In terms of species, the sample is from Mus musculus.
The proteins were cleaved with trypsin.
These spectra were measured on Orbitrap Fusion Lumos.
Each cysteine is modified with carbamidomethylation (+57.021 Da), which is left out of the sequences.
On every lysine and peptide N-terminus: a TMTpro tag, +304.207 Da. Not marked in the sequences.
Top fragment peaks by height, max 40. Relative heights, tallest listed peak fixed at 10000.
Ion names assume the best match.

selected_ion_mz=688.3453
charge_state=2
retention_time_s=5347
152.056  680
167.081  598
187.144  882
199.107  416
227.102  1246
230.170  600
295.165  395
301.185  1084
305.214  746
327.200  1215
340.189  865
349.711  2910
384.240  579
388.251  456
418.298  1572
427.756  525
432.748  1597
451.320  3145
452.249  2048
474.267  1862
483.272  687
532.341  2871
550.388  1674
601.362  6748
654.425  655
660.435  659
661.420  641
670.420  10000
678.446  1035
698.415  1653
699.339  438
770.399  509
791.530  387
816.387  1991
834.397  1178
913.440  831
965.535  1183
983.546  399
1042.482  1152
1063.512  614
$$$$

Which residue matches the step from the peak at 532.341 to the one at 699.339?
Observed 166.998, residue mass 166.998, matched to serine (S) with phosphorylation.

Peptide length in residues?
Peptide length = 9 residues.

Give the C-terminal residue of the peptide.
Y, tyrosine.

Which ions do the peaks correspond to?
  601.362 b3-H3PO4
  532.341 b2
  698.415 b4-H3PO4
  418.298 b1
  305.214 whole tag
  1063.512 b7-H2O
  699.339 b3
  983.546 b7-H3PO4
  295.165 y2

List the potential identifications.
1. LNS[Phospho]PPSTIY - 0.99

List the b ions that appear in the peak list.
b1, b2 and b3.

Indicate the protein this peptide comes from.
Fibronectin type III domain-containing protein 3B (Fndc3b, Q6NWW9), residues 206 to 214.

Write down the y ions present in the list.
y2.

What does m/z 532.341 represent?
The m/z 532.341 peak is b2, meaning the first 2 residues (LN), charge 1+.